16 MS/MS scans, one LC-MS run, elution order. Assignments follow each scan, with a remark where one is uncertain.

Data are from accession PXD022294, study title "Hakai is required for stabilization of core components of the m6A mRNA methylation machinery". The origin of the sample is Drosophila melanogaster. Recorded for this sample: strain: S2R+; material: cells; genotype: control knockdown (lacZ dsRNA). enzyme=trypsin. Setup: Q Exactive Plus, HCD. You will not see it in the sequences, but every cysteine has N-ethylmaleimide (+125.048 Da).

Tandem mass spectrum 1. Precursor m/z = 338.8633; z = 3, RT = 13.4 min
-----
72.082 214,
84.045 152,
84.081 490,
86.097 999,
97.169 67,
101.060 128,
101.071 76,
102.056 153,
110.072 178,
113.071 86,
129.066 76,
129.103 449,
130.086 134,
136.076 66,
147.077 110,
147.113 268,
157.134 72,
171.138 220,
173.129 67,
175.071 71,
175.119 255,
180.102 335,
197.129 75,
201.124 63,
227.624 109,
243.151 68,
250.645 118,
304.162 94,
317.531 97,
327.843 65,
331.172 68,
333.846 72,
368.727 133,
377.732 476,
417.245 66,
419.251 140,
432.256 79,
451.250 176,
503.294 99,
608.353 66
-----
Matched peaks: y1 at 147.113, y6 2+ at 377.732, y7 2+ at 451.250, y1-H2O at 129.103, y1-NH3 at 130.086, y6-H2O 2+ at 368.727, y7-CH4SO 2+ at 419.251, b2-CH4SO at 197.129, precursor-CH4SO 3+ at 317.531, internal PERPK at 608.353, immonium E-H2O at 84.045, immonium K-NH3 at 84.081, immonium L/I at 86.097, immonium E at 102.056
Peptide: IM[Oxidation]PERPKK, probability 0.65; or other, probability 0.35

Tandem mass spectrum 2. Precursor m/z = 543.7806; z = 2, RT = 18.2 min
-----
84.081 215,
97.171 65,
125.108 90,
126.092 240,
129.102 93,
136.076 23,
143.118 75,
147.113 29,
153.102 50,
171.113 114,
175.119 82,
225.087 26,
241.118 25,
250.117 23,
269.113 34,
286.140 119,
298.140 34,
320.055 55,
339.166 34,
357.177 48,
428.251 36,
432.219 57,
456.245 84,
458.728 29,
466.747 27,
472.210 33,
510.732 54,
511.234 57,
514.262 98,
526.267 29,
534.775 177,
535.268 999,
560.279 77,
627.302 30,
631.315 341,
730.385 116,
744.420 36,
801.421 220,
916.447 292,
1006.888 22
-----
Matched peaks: y1 at 175.119, y6 at 560.279, y7 at 631.315, y8 at 730.385, y10 at 916.447, y10 2+ at 458.728, b2 at 171.113, b4 at 357.177, b5 at 456.245, b2-H2O at 153.102, b4-H2O at 339.166, a2 at 143.118, a5 at 428.251, precursor-H2O 2+ at 534.775, precursor-NH3 2+ at 535.268, internal GEV at 286.140
Peptide: LGGEVAPSGSGR, probability 0.50; or LGGVEAPSGSGR, probability 0.10; or other, probability 0.40

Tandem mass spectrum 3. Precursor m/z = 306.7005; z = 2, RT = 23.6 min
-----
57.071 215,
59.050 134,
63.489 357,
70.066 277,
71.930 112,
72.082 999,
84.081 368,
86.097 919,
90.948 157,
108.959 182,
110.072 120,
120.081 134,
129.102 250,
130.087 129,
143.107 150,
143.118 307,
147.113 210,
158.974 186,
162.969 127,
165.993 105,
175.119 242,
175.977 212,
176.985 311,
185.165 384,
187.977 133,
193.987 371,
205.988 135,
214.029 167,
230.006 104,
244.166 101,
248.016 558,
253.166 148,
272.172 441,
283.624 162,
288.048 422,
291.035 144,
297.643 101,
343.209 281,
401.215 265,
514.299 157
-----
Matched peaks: nothing assigned
Peptide: unidentified

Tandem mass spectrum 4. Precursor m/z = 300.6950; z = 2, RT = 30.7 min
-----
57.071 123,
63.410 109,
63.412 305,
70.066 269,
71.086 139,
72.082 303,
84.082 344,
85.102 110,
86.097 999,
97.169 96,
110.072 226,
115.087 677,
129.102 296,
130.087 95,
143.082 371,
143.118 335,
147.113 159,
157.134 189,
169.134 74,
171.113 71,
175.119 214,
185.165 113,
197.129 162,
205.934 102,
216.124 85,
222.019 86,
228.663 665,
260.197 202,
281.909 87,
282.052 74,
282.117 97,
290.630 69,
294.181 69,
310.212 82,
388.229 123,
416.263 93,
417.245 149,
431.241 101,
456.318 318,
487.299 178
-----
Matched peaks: nothing assigned
Peptide: unidentified

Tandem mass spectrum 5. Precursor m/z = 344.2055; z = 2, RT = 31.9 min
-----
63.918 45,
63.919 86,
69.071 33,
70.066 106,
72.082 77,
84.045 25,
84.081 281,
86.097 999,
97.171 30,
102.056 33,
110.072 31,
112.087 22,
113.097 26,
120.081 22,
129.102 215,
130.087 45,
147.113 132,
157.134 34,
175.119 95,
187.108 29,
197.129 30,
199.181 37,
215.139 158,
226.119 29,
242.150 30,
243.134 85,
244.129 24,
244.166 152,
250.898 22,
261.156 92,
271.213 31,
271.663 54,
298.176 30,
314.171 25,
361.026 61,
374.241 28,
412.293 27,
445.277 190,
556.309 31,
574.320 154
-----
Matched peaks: y1 at 147.113, y4 at 374.241, y5 at 445.277, y6 at 574.320, b2 at 243.134, b3 at 314.171, y1-H2O at 129.102, y1-NH3 at 130.087, y2-NH3 at 187.108, y6-H2O at 556.309, a2 at 215.139, internal AAV at 242.150, immonium V at 72.082, immonium E-H2O at 84.045, immonium K-NH3 at 84.081, immonium L/I at 86.097, immonium E at 102.056
Peptide: LEAAVGK, probability 0.65; or other, probability 0.35

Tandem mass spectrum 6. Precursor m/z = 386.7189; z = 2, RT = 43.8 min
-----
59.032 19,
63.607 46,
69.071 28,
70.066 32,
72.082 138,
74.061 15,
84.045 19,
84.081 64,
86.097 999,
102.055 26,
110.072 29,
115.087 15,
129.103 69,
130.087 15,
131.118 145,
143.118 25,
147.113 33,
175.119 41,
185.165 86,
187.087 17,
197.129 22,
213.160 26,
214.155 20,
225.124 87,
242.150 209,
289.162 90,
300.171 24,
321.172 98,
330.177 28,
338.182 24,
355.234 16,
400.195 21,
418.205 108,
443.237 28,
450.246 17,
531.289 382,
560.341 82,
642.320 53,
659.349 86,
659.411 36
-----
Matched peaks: y1 at 175.119, y3 at 289.162, y4 at 418.205, y5 at 531.289, y6 at 659.349, y6 2+ at 330.177, b2 at 242.150, b3 at 355.234, y4-H2O at 400.195, y6-NH3 at 642.320, y6-H2O 2+ at 321.172, b2-NH3 at 225.124, a2 at 214.155, immonium E-H2O at 84.045, immonium L/I at 86.097, immonium E at 102.055
Peptide: IQLEGGR, probability 0.85; or other, probability 0.15
Modifications: none
Monoisotopic mass: 771.4239 Da
Matched intensity: 69%

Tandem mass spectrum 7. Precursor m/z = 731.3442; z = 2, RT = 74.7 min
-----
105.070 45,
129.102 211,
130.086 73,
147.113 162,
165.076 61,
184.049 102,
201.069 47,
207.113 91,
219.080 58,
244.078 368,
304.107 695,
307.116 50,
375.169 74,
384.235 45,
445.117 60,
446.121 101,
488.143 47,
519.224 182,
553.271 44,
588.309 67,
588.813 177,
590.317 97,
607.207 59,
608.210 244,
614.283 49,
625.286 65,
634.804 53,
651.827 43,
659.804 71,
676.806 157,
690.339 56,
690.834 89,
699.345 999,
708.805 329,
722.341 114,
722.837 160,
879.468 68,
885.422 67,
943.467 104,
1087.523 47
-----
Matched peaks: y1 at 147.113, y2 at 375.169, y4 at 519.224, b3 at 384.235, b8 at 943.467, b10 at 1087.523, y1-H2O at 129.102, y1-NH3 at 130.086, b8-CH4SO at 879.468, precursor-CH4SO 2+ at 699.345, precursor-H2O 2+ at 722.341, precursor-NH3 2+ at 722.837
Peptide: RLNM[Oxidation]LSPDGSCK, probability 0.85; or other, probability 0.15
Modifications: oxidation on M4
Monoisotopic mass: 1460.6752 Da
Matched intensity: 40%

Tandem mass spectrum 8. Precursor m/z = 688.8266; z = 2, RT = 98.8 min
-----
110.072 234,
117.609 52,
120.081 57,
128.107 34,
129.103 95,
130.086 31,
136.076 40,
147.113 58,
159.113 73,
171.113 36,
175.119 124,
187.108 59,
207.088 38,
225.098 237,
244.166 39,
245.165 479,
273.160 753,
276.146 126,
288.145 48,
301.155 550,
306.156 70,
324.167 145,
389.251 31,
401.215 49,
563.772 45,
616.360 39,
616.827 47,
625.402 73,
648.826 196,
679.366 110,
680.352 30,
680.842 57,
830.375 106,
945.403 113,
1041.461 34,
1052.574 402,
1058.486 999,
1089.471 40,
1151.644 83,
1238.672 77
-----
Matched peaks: nothing assigned
Peptide: unknown

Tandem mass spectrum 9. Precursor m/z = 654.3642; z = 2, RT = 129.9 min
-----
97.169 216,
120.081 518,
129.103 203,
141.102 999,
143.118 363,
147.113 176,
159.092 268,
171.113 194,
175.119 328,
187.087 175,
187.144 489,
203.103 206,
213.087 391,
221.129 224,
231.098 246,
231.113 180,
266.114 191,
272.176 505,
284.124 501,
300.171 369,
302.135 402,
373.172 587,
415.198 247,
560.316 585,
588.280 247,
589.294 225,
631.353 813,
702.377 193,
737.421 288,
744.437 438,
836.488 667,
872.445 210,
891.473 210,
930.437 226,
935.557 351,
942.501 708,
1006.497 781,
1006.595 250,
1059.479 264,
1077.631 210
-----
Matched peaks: nothing assigned
Peptide: no peptide assigned

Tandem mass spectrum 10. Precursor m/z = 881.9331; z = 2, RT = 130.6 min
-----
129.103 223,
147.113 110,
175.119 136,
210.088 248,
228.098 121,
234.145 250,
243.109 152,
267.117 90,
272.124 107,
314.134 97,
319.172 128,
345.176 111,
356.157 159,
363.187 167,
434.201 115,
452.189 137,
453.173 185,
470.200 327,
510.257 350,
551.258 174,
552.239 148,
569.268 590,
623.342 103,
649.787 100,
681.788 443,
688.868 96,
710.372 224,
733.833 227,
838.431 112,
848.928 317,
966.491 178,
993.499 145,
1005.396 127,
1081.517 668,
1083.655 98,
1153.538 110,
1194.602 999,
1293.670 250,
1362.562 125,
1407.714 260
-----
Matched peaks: nothing assigned
Peptide: unassigned

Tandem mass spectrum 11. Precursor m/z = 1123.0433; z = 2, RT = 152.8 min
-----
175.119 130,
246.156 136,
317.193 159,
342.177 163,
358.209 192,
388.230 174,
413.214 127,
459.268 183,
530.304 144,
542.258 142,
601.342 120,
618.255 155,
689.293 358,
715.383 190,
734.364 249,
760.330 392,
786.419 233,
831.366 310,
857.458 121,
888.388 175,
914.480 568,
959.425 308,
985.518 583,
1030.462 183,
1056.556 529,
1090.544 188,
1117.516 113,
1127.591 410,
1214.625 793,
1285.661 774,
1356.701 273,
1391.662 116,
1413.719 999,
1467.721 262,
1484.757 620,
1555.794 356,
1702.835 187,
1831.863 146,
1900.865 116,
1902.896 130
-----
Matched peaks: nothing assigned
Peptide: none found
Part of the spectrum fits: AAGAAAEM[Oxidation]AAGAASAAAGAANAAAAAAR [z=2] - y1 at 175.119, y2 at 246.156, y3 at 317.193, b5 at 342.177, y4 at 388.230, b6 at 413.214, y5 at 459.268, y6 at 530.304, b7 at 542.258, y7 at 601.342, b8 at 689.293, y8 at 715.383, b9 at 760.330, y9 at 786.419, b10 at 831.366, y10 at 857.458, b11 at 888.388, y11 at 914.480, b12 at 959.425, y12 at 985.518, b13 at 1030.462, y13 at 1056.556, y14 at 1127.591, y15 at 1214.625, y16 at 1285.661, y17 at 1356.701, y18 at 1413.719, y19 at 1484.757, y20 at 1555.794, y21 at 1702.835, y22 at 1831.863, y23 at 1902.896

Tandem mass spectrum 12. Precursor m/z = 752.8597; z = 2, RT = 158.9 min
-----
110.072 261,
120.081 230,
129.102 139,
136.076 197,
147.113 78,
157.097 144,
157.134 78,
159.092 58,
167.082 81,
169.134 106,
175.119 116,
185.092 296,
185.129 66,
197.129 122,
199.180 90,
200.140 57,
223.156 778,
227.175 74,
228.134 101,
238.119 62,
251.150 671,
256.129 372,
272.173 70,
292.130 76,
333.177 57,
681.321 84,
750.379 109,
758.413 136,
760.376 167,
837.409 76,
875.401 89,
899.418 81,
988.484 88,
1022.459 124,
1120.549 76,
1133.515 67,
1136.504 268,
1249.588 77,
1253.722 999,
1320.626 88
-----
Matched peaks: nothing assigned
Peptide: no confident match

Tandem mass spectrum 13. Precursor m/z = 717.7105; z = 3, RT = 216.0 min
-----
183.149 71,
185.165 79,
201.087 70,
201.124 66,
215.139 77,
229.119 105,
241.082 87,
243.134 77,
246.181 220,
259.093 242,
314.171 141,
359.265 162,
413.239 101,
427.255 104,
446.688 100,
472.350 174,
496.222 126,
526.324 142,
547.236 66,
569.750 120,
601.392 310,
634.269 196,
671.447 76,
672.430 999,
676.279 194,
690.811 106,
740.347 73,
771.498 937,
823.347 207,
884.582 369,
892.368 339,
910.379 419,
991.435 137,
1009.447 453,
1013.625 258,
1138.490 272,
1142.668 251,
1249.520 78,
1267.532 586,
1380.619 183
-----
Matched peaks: nothing assigned
Peptide: no peptide assigned
Part of the spectrum fits: KSDTDEFSVEELVAQLLVK [z=3] - y2 at 246.181, y3 at 359.265, y4 at 472.350, b5 at 547.236, y6 at 671.447, b6 at 676.279, b7 at 823.347, b8 at 910.379, b9 at 1009.447, b10 at 1138.490, b11 at 1267.532, b12 at 1380.619

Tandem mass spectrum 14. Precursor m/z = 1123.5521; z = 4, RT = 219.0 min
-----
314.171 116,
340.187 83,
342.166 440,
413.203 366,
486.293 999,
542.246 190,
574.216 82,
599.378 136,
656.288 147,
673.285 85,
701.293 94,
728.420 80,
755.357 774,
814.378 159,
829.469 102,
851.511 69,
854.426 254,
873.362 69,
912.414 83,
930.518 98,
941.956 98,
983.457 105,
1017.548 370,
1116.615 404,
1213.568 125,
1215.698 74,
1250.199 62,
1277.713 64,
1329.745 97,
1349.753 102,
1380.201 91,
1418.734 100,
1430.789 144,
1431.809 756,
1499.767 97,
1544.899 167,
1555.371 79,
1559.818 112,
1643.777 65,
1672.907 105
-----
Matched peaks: nothing assigned
Peptide: no confident match

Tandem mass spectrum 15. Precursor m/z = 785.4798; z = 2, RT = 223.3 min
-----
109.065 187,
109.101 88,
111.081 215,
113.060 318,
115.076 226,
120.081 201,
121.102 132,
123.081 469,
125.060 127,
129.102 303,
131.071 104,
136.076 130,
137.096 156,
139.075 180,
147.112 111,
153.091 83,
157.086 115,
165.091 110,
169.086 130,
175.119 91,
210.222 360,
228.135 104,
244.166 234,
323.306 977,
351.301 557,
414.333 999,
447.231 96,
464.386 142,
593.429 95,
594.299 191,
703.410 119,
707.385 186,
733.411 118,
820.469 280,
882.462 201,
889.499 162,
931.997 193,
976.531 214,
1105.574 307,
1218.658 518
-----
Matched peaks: nothing assigned
Peptide: not identified

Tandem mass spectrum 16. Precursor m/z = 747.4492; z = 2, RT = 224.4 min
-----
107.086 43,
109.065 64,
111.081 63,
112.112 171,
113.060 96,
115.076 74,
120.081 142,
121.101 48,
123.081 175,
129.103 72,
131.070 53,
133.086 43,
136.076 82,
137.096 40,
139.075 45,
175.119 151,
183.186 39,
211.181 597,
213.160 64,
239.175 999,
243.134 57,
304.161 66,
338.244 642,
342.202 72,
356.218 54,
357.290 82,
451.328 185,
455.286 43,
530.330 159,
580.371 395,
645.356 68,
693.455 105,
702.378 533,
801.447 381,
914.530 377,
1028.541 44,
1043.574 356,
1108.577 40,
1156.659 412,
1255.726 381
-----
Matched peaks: nothing assigned
Peptide: not identified